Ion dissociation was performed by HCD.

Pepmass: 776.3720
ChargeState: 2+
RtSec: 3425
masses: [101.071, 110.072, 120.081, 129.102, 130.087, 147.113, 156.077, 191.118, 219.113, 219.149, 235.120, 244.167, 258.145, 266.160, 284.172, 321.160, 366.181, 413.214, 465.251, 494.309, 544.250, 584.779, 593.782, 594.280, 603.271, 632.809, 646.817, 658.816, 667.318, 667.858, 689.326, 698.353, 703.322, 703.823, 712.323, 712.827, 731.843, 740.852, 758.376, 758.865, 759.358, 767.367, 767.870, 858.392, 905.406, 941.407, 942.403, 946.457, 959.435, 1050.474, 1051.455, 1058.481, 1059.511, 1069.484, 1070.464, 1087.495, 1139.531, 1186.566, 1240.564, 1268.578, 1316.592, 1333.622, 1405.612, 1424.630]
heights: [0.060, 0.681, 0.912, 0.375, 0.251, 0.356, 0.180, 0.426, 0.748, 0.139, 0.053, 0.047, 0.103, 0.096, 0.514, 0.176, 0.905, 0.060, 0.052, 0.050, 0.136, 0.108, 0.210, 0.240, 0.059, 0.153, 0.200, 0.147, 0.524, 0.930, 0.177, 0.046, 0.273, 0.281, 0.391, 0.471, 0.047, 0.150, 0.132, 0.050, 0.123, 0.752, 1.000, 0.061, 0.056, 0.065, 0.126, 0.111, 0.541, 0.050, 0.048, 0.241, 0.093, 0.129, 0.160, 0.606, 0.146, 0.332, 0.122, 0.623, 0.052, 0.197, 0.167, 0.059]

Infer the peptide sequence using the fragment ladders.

The precursor, m/z 776.3720 with charge state 2+, has neutral mass 1550.729 Da.

Starting from water plus a proton (19.018), the y series reads from the C-terminus:
y1 147.113: +128.095 = K
y2 284.172: +137.059 = H
y3 413.214: +129.042 = E
y5 698.353: +285.139 = a gap that could be E + R, or V + W
y6 858.392: +160.039 = C(+57.02)
y7 959.435: +101.043 = T
y8 1087.495: +128.060 = Q
y9 1186.566: +99.071 = V
y10 1333.622: +147.056 = F
Gap from the last y ion to MH+: 218.11 = a gap that could be A + F

In the b series, reading runs from the N-terminus and begins at a proton (1.007):
b2 219.113: +218.106 = a gap that could be A + F
b3 366.181: +147.068 = F
b4 465.251: +99.070 = V
b? 1139.531: +674.280 = residues not identified by this step
b? 1268.578: +129.047 = E
From the end of the b ladder to the whole peptide (MH+, less water): 265.15 = a gap that could be H + K

The steps fix (218.106 Da)FVQTC(+57.02)(285.139 Da)EHK, where a mass stands for residues that they leave open.

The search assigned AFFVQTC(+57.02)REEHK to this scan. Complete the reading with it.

The gap of 218.106 is AF, calculated 218.106.
The gap of 285.139 is RE, calculated 285.144.
Total: 1550.730 Da calculated, 1550.729 Da from the precursor.

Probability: 0.99
Peak labels:
imm. Q	101.071
imm. H	110.072
imm. F	120.081
y1-H2O	129.102
y1-NH3	130.087
y1	147.113
a2	191.118
b2	219.113
y2-H2O	266.160
y2	284.172
b3	366.181
y3	413.214
b4	465.251
y8++	544.250
y9-H2O++	584.779
y9++	593.782
y9++ isotope	594.280
y10-NH3++	658.816
y10++	667.318
y5	698.353
b11++	703.322
b11++ isotope	703.823
y11-H2O++	731.843
y11++	740.852
precursor-H2O++	767.367
precursor-NH3++	767.870
y6	858.392
y7-NH3	942.403
y7	959.435
y8-H2O	1069.484
y8-NH3	1070.464
y8	1087.495
b9	1139.531
y9	1186.566
b10	1268.578
y10-NH3	1316.592
y10	1333.622
b11	1405.612